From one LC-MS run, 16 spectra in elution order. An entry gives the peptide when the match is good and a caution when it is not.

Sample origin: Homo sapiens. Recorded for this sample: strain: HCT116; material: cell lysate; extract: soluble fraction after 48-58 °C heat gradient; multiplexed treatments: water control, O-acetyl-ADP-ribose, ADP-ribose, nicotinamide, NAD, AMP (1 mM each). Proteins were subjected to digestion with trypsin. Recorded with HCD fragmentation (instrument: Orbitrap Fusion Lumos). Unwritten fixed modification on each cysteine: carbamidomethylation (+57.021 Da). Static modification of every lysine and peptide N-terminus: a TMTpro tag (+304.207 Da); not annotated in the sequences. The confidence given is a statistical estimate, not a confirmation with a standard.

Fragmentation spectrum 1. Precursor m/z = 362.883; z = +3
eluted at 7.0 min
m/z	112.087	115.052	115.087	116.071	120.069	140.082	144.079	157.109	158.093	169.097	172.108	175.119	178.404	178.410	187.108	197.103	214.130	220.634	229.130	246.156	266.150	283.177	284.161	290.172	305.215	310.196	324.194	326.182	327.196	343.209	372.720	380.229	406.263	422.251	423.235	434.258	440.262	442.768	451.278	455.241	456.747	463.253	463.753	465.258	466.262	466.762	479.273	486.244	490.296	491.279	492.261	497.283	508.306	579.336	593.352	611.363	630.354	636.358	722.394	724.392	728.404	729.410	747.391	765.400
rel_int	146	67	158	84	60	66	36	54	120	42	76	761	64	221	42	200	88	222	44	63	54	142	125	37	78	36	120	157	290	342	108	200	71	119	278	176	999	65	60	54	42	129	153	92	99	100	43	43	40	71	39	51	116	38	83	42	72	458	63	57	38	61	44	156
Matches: {"EGRPPAR": 0.99}
Mods: only the fixed ones
Elemental formula: C40[13C]7H80N14[15N]2O13
Intensity explained: 62%
Cleavages seen: 6 of 6
Observed mass: 1085.627 Da
Peak identities: 112.087 (R-NH3 immonium); 157.109 (y1-H2O); 158.093 (y1-NH3); 169.097 (internal PA); 172.108 (y3^2+); 175.119 (y1); 214.130 (internal GR); 220.634 (y4^2+); 229.130 (y2-NH3); 246.156 (y2); 266.150 (internal PPA); 290.172 (y5-NH3^2+); 305.215 (tag ion); 324.194 (b3^2+); 326.182 (y3-NH3); 327.196 (y6^2+); 343.209 (y3); 372.720 (b4^2+); 406.263 (a1); 422.251 (y4-H2O); 423.235 (y4-NH3); 434.258 (b1); 440.262 (y4); 491.279 (b2); 579.336 (y5-NH3); 630.354 (b3-NH3); 636.358 (y6-NH3)

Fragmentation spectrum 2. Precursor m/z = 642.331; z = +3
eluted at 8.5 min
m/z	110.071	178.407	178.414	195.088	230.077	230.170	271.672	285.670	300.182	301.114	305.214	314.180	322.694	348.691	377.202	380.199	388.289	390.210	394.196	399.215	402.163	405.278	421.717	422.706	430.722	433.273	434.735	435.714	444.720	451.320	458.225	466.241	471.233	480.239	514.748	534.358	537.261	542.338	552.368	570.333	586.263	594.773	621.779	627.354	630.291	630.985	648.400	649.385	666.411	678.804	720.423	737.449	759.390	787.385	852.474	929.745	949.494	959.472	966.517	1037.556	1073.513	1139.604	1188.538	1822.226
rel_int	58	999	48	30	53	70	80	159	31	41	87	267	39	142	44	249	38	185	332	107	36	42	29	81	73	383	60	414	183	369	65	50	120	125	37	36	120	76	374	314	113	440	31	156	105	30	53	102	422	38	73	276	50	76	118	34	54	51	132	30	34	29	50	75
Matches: {"QHGCTANDANTK": 0.99}
Mods: only the fixed ones
Elemental formula: C66[13C]14H131N21[15N]4O27S
Intensity explained: 70%
Cleavages seen: 11 of 11
Observed mass: 1923.971 Da
Peak identities: 110.071 (H immonium); 195.088 (internal HG); 230.077 (internal ND); 285.670 (b2^2+); 301.114 (internal AND); 305.214 (tag ion); 314.180 (b3^2+); 394.196 (b4^2+); 402.163 (internal TAND); 405.278 (a1); 433.273 (b1); 435.714 (b5-H2O^2+); 444.720 (b5^2+); 451.320 (y1); 471.233 (b6-H2O^2+); 480.239 (b6^2+); 534.358 (y2-H2O); 537.261 (b7^2+); 542.338 (a2); 552.368 (y2); 570.333 (b2); 586.263 (b8-NH3^2+); 594.773 (b8^2+); 621.779 (b9-NH3^2+); 627.354 (b3); 630.291 (b9^2+); 648.400 (y3-H2O); 649.385 (y3-NH3); 666.411 (y3); 678.804 (b10-NH3^2+); 720.423 (y4-NH3); 737.449 (y4); 759.390 (a4); 787.385 (b4); 852.474 (y5); 949.494 (y6-NH3); 959.472 (b6); 966.517 (y6); 1037.556 (y7); 1073.513 (b7); 1188.538 (b8)

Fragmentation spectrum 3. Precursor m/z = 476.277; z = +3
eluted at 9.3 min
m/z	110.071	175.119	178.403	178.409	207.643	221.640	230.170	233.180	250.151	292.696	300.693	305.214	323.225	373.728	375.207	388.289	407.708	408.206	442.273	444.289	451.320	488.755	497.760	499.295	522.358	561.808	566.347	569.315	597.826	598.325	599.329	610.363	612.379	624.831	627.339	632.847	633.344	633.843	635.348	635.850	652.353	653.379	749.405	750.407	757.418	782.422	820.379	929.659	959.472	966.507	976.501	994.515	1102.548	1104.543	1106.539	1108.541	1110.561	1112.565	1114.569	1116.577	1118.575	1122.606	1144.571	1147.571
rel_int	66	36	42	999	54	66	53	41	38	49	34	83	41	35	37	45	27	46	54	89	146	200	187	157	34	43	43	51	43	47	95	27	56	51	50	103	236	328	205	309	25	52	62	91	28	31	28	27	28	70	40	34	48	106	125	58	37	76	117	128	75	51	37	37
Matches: {"RPSESDK": 0.90}
Mods: only the fixed ones
Elemental formula: C48[13C]14H105N13[15N]4O20
Intensity explained: 13%
Cleavages seen: 5 of 6
Observed mass: 1425.809 Da
Peak identities: 305.214 (tag ion); 451.320 (y1); 488.755 (b6^2+); 566.347 (y2); 653.379 (y3); 757.418 (b4-NH3); 782.422 (y4); 959.472 (b6-NH3); 966.507 (y6); 976.501 (b6)

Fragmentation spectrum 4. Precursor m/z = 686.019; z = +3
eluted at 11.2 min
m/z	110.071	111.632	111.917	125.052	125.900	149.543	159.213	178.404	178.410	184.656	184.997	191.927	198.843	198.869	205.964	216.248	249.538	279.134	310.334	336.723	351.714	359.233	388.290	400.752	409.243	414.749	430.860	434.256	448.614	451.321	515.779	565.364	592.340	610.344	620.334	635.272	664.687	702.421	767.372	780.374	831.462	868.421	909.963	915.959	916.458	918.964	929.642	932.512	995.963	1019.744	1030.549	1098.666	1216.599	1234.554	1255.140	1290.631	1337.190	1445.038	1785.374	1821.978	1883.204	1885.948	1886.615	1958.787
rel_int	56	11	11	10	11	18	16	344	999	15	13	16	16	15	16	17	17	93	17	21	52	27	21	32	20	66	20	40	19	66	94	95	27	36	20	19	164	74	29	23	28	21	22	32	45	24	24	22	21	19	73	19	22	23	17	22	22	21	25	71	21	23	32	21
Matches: {"EWM(+15.99)TQQTEHNK": 0.99}
Mods: oxidation on M3
Elemental formula: C76[13C]14H140N20[15N]4O28S
Intensity explained: 21%
Cleavages seen: 9 of 10
Observed mass: 2055.035 Da
Peak identities: 110.071 (H immonium); 351.714 (y3^2+); 434.256 (b1); 451.321 (y1); 565.364 (y2); 592.340 (a2); 620.334 (b2); 664.687 (parent-CH4SO^3+); 702.421 (y3); 767.372 (b3); 831.462 (y4); 868.421 (b4); 932.512 (y5); 1290.631 (b8-CH4SO)

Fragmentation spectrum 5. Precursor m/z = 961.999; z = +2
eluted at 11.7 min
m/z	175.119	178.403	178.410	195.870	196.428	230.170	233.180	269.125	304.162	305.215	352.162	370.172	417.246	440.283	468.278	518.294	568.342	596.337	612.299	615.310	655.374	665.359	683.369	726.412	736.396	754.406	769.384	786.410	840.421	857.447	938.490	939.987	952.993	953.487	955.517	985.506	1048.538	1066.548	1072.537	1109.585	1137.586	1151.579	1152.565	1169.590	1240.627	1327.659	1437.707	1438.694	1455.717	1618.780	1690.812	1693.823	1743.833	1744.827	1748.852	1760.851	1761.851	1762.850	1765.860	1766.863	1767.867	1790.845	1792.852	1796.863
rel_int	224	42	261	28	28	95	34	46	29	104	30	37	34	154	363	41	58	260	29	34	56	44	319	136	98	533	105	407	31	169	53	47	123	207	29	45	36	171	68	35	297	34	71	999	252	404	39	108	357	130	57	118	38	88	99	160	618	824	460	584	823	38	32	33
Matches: {"YQSAPSQAPGNTIER": 0.99}
Mods: only the fixed ones
Elemental formula: C76[13C]7H132N22[15N]2O28
Intensity explained: 58%
Cleavages seen: 12 of 14
Observed mass: 1921.983 Da
Peak identities: 175.119 (y1); 269.125 (internal PGN); 304.162 (y2); 305.215 (tag ion); 370.172 (internal PGNT); 417.246 (y3); 440.283 (a1); 468.278 (b1); 518.294 (y4); 568.342 (a2); 596.337 (b2); 612.299 (y12-NH3^2+); 615.310 (y5-NH3); 655.374 (a3); 665.359 (b3-H2O); 683.369 (b3); 726.412 (a4); 736.396 (b4-H2O); 754.406 (b4); 769.384 (y7-NH3); 786.410 (y7); 840.421 (y8-NH3); 857.447 (y8); 938.490 (b6); 952.993 (parent-H2O^2+); 953.487 (parent-NH3^2+); 985.506 (y9); 1048.538 (b7-H2O); 1066.548 (b7); 1072.537 (y10); 1109.585 (a8); 1137.586 (b8); 1151.579 (y11-H2O); 1152.565 (y11-NH3); 1169.590 (y11); 1240.627 (y12); 1327.659 (y13); 1437.707 (y14-H2O); 1438.694 (y14-NH3); 1455.717 (y14)

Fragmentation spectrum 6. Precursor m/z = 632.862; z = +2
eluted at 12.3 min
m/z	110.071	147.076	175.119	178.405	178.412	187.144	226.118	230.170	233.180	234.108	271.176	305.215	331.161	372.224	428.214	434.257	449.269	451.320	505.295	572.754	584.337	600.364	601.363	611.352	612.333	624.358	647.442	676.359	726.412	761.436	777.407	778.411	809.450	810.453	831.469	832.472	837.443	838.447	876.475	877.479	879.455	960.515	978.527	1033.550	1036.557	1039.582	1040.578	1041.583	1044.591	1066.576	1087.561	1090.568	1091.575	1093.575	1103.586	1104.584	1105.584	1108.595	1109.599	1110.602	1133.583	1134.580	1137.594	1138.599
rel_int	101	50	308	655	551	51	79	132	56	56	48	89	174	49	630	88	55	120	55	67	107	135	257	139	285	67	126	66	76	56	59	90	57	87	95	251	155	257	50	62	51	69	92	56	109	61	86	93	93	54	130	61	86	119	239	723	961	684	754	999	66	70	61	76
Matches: {"EAGNTVTLR": 0.90}
Mods: only the fixed ones
Elemental formula: C47[13C]7H94N14[15N]2O18
Intensity explained: 8%
Cleavages seen: 6 of 8
Observed mass: 1263.709 Da
Peak identities: 175.119 (y1); 271.176 (y2-NH3); 305.215 (tag ion); 372.224 (y3-NH3); 434.257 (b1); 505.295 (b2); 676.359 (b4); 777.407 (b5); 831.469 (y8); 876.475 (b6)

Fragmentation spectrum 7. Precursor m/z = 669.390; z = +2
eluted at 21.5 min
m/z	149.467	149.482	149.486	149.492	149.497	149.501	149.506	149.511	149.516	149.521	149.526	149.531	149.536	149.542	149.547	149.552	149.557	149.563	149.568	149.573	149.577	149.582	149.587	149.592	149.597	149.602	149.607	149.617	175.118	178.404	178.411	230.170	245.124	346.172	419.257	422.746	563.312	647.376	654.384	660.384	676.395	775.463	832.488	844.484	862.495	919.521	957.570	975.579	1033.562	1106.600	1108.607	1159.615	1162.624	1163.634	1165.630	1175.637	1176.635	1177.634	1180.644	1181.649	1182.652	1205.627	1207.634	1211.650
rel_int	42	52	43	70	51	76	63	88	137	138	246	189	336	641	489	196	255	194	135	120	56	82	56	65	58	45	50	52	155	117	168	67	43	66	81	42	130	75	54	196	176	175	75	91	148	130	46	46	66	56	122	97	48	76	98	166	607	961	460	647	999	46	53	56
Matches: {"NSGLVSITSR": 0.90}
Mods: only the fixed ones
Elemental formula: C50[13C]7H101N15[15N]2O19
Intensity explained: 15%
Cleavages seen: 8 of 9
Observed mass: 1336.765 Da
Peak identities: 175.118 (y1); 245.124 (y2-NH3); 346.172 (y3-NH3); 419.257 (b1); 563.312 (b3); 660.384 (parent-H2O^2+); 676.395 (b4); 775.463 (b5); 832.488 (y8); 844.484 (b6-H2O); 862.495 (b6); 919.521 (y9); 957.570 (b7-H2O); 975.579 (b7)

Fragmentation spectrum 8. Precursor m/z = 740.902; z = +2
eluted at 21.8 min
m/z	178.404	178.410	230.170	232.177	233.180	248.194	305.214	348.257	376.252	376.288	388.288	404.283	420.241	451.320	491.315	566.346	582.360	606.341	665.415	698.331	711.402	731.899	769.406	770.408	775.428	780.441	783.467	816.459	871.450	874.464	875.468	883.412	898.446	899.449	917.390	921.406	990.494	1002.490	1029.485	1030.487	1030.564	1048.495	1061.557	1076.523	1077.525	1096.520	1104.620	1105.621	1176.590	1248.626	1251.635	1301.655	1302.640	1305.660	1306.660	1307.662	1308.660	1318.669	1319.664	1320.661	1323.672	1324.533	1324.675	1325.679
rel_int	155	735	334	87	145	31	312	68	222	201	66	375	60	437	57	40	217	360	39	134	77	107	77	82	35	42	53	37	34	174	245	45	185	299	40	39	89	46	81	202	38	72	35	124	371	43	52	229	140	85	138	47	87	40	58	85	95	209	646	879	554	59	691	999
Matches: {"VSDYEMK as its M+1 isotope": 0.85, "something unlisted": 0.15}
Mods: only the fixed ones
Elemental formula: C53[13C]14H108N10[15N]4O20S
Intensity explained: 33%
Cleavages seen: 6 of 6
Observed mass: 1479.789 Da (M+1 peak)
Peak identities: 305.214 (tag ion); 376.288 (a1); 404.283 (b1); 451.320 (y1); 491.315 (b2); 582.360 (y2); 606.341 (b3); 711.402 (y3); 769.406 (b4); 770.408 (b4 isotope); 874.464 (y4); 875.468 (y4 isotope); 898.446 (b5); 899.449 (b5 isotope); 1029.485 (b6); 1030.487 (b6 isotope); 1076.523 (y6); 1077.525 (y6 isotope)

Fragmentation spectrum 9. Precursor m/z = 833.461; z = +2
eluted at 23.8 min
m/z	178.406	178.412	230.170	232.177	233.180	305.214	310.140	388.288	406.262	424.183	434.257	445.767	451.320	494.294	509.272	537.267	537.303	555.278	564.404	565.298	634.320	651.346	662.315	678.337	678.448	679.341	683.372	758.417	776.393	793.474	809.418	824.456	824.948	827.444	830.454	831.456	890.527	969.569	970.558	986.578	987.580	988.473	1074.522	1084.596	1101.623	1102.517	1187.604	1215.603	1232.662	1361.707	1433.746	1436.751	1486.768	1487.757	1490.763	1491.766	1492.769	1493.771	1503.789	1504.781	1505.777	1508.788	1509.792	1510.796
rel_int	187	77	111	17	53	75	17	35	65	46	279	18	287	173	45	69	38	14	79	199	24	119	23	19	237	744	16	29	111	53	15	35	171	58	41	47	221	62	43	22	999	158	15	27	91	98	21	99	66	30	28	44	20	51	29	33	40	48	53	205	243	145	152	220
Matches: {"EMNPPDNIK": 0.99}
Mods: only the fixed ones
Elemental formula: C60[13C]14H122N14[15N]4O22S
Intensity explained: 69%
Cleavages seen: 8 of 8
Observed mass: 1664.907 Da
Peak identities: 305.214 (tag ion); 310.140 (internal PPD); 406.262 (a1); 424.183 (internal NPPD); 434.257 (b1); 445.767 (y5^2+); 451.320 (y1); 494.294 (y6^2+); 537.267 (internal PPDNI); 537.303 (a2); 564.404 (y2); 565.298 (b2); 651.346 (a3); 662.315 (b3-NH3); 678.448 (y3); 679.341 (b3); 776.393 (b4); 793.474 (y4); 824.456 (parent-H2O^2+); 824.948 (parent-NH3^2+); 890.527 (y5); 969.569 (y6-H2O); 970.558 (y6-NH3); 987.580 (y6); 988.473 (b6); 1074.522 (a7); 1084.596 (y7-NH3); 1101.623 (y7); 1102.517 (b7); 1187.604 (a8); 1215.603 (b8); 1232.662 (y8)

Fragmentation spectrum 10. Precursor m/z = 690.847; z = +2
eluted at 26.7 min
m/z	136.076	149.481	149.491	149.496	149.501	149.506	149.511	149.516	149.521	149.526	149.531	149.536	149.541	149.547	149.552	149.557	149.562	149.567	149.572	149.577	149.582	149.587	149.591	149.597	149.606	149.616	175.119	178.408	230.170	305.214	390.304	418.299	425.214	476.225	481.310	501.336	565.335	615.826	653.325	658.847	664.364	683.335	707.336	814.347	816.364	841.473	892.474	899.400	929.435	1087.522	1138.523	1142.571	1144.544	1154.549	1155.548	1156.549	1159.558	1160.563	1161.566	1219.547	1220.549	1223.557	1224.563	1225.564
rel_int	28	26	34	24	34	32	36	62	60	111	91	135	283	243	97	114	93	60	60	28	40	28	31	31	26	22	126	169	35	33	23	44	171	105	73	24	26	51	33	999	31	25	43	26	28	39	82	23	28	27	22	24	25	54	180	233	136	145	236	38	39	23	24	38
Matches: {"M(+15.99)FEIDYSR": 0.65, "something unlisted": 0.35}
Observed mass: 1379.679 Da
Peak identities: 136.076 (Y immonium); 175.119 (y1); 305.214 (tag ion); 425.214 (y3); 653.325 (y5); 658.847 (parent-CH4SO^2+); 664.364 (b3-CH4SO); 892.474 (b5-CH4SO); 929.435 (y7); 1142.571 (b7-CH4SO)

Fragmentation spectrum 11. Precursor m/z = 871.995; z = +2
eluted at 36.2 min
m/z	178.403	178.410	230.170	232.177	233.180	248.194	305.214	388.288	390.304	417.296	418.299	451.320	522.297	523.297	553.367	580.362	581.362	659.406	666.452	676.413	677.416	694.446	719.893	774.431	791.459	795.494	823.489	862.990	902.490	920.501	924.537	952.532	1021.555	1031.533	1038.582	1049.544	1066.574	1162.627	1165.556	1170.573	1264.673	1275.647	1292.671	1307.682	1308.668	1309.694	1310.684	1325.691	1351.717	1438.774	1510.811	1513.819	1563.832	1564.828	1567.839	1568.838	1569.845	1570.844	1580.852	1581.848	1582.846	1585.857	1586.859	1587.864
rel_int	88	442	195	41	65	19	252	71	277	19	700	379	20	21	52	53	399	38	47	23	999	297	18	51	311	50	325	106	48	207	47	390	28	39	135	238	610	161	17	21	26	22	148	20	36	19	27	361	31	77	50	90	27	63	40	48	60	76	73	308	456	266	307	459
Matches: {"IYLEENPEK": 0.99}
Mods: only the fixed ones
Elemental formula: C67[13C]14H129N13[15N]4O24
Intensity explained: 66%
Cleavages seen: 8 of 8
Observed mass: 1741.975 Da
Peak identities: 305.214 (tag ion); 390.304 (a1); 418.299 (b1); 451.320 (y1); 553.367 (a2); 580.362 (y2); 581.362 (b2); 659.406 (y3-H2O); 666.452 (a3); 677.416 (y3); 694.446 (b3); 774.431 (y4-NH3); 791.459 (y4); 795.494 (a4); 823.489 (b4); 862.990 (parent-H2O^2+); 902.490 (y5-H2O); 920.501 (y5); 924.537 (a5); 952.532 (b5); 1031.533 (y6-H2O); 1038.582 (a6); 1049.544 (y6); 1066.574 (b6); 1162.627 (y7); 1264.673 (a8); 1275.647 (b8-NH3); 1292.671 (b8); 1307.682 (y8-H2O); 1308.668 (y8-NH3); 1325.691 (y8)

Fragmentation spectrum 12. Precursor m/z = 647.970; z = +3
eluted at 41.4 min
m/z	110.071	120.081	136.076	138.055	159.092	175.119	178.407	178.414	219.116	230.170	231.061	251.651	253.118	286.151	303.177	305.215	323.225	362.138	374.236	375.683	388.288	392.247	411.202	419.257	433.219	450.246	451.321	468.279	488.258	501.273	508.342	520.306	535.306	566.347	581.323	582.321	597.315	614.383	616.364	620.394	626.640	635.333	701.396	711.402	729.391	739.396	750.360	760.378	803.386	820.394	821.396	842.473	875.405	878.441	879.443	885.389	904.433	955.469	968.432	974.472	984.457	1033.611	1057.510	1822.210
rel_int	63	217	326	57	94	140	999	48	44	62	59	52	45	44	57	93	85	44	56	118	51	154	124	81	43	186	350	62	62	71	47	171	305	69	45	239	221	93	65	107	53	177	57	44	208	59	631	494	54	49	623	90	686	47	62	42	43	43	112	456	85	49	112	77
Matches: {"SQDDAM(+15.99)VDYFFQR": 0.99}
Mods: oxidation on M6
Elemental formula: C79[13C]7H125N19[15N]2O28S
Intensity explained: 54%
Cleavages seen: 12 of 12
Observed mass: 1940.888 Da
Peak identities: 120.081 (F immonium); 136.076 (Y immonium); 175.119 (y1); 231.061 (internal DD); 286.151 (y2-NH3); 303.177 (y2); 305.215 (tag ion); 362.138 (internal M(+15.99)VD); 392.247 (b1); 433.219 (y3-NH3); 450.246 (y3); 520.306 (b2); 597.315 (y4); 626.640 (parent-CH4SO^3+); 635.333 (b3); 750.360 (b4); 760.378 (y5); 803.386 (b5-H2O); 821.396 (b5); 875.405 (y6); 904.433 (b6-CH4SO); 968.432 (b6); 974.472 (y7); 1057.510 (y8-CH4SO)

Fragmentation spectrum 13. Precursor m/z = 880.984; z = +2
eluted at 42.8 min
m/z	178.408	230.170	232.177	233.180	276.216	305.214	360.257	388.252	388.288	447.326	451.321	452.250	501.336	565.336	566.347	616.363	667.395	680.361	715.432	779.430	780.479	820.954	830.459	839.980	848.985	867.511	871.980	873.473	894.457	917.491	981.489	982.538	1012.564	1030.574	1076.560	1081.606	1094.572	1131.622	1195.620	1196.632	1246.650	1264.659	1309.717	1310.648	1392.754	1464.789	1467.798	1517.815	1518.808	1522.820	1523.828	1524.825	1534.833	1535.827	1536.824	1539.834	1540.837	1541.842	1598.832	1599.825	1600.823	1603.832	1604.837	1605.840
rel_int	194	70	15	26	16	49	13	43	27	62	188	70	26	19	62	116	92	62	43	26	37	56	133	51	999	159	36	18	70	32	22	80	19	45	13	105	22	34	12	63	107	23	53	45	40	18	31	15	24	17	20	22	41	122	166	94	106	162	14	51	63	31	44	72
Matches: {"M(+15.99)IDVDSLTDK": 0.99}
Mods: oxidation on M1
Elemental formula: C63[13C]14H131N13[15N]4O26S
Intensity explained: 61%
Cleavages seen: 9 of 9
Observed mass: 1759.953 Da
Peak identities: 305.214 (tag ion); 451.321 (y1); 452.250 (b1); 501.336 (b2-CH4SO); 565.336 (b2); 566.347 (y2); 616.363 (b3-CH4SO); 667.395 (y3); 680.361 (b3); 715.432 (b4-CH4SO); 779.430 (b4); 780.479 (y4); 830.459 (b5-CH4SO); 848.985 (parent-CH4SO^2+); 867.511 (y5); 871.980 (parent-H2O^2+); 894.457 (b5); 917.491 (b6-CH4SO); 981.489 (b6); 982.538 (y6); 1030.574 (b7-CH4SO); 1076.560 (b7-H2O); 1081.606 (y7); 1094.572 (b7); 1131.622 (b8-CH4SO); 1195.620 (b8); 1196.632 (y8); 1246.650 (b9-CH4SO); 1309.717 (y9); 1310.648 (b9)

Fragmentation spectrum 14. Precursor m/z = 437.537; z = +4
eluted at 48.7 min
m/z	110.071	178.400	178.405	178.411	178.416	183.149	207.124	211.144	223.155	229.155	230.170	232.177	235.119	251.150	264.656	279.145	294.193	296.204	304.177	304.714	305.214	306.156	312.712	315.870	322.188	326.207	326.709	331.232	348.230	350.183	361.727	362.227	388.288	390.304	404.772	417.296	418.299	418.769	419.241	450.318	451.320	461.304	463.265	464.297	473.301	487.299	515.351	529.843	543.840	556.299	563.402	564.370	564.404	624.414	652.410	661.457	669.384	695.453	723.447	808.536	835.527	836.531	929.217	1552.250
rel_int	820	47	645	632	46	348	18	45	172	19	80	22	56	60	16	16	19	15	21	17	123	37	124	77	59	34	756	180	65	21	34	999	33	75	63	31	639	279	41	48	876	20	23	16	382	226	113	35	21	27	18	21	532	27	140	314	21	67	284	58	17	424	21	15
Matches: {"LPHALHIPLK": 0.99}
Mods: only the fixed ones
Elemental formula: C71[13C]14H141N17[15N]4O17
Intensity explained: 74%
Cleavages seen: 9 of 9
Observed mass: 1746.119 Da
Peak identities: 110.071 (H immonium); 183.149 (internal IP-CO); 207.124 (internal PH-CO); 211.144 (internal IP); 223.155 (internal LH-CO); 235.119 (internal PH); 251.150 (internal LH); 305.214 (tag ion); 306.156 (internal PHA); 322.188 (internal HAL); 326.709 (b3^2+); 331.232 (y3^2+); 362.227 (b4^2+); 390.304 (a1); 418.299 (b1); 418.769 (b5^2+); 419.241 (internal PHAL); 451.320 (y1); 487.299 (b6^2+); 515.351 (b2); 543.840 (b7^2+); 556.299 (internal PHALH); 564.404 (y2); 624.414 (a3); 652.410 (b3); 661.457 (y3); 669.384 (internal PHALHI); 695.453 (a4); 723.447 (b4); 808.536 (a5); 836.531 (b5)

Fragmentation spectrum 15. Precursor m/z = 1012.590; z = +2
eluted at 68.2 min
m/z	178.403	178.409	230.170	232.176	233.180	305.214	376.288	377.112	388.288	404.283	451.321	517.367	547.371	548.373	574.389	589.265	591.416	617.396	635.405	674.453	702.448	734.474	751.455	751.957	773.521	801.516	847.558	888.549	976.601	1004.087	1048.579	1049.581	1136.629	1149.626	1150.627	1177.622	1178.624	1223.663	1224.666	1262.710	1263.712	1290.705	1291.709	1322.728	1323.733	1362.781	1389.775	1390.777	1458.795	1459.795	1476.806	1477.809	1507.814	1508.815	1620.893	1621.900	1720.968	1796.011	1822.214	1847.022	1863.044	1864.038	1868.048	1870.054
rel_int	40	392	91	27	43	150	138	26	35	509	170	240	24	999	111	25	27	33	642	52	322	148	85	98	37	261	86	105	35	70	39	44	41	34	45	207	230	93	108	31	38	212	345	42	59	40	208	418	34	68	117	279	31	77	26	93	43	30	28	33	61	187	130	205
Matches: {"VLGQVSCELVSPK": 0.99}
Mods: only the fixed ones
Elemental formula: C77[13C]14H156N18[15N]4O26S
Intensity explained: 66%
Cleavages seen: 12 of 12
Observed mass: 2023.165 Da
Peak identities: 305.214 (tag ion); 376.288 (a1); 377.112 (internal SCE); 404.283 (b1); 451.321 (y1); 517.367 (b2); 548.373 (y2); 574.389 (b3); 617.396 (y3-H2O); 635.405 (y3); 674.453 (a4); 702.448 (b4); 734.474 (y4); 773.521 (a5); 801.516 (b5); 847.558 (y5); 888.549 (b6); 976.601 (y6); 1048.579 (b7); 1049.581 (b7 isotope); 1136.629 (y7); 1149.626 (a8); 1150.627 (a8 isotope); 1177.622 (b8); 1178.624 (b8 isotope); 1223.663 (y8); 1224.666 (y8 isotope); 1262.710 (a9); 1263.712 (a9 isotope); 1290.705 (b9); 1322.728 (y9); 1323.733 (y9 isotope); 1389.775 (b10); 1458.795 (b11-H2O); 1476.806 (b11); 1507.814 (y11); 1620.893 (y12)

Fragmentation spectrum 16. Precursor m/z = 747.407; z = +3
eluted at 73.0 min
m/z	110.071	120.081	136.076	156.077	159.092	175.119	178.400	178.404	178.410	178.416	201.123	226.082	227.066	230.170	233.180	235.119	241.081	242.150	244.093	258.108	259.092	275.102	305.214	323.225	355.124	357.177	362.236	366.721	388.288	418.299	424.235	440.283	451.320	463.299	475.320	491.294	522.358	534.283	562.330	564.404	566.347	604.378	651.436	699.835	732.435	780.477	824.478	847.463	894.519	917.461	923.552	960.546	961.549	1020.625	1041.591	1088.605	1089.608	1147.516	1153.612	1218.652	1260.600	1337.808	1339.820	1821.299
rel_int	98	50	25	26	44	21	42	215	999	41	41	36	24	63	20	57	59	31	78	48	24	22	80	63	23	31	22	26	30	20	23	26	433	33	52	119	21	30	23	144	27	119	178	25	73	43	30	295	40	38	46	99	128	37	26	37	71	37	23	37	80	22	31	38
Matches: {"WLQDLQEENESLK": 0.99}
Mods: only the fixed ones
Elemental formula: C87[13C]14H160N20[15N]4O32
Intensity explained: 37%
Cleavages seen: 11 of 12
Observed mass: 2239.199 Da
Peak identities: 159.092 (W immonium); 305.214 (tag ion); 357.177 (internal LQD); 451.320 (y1); 463.299 (a1); 491.294 (b1); 564.404 (y2); 604.378 (b2); 651.436 (y3); 732.435 (b3); 780.477 (y4); 847.463 (b4); 894.519 (y5); 960.546 (b5); 1088.605 (b6)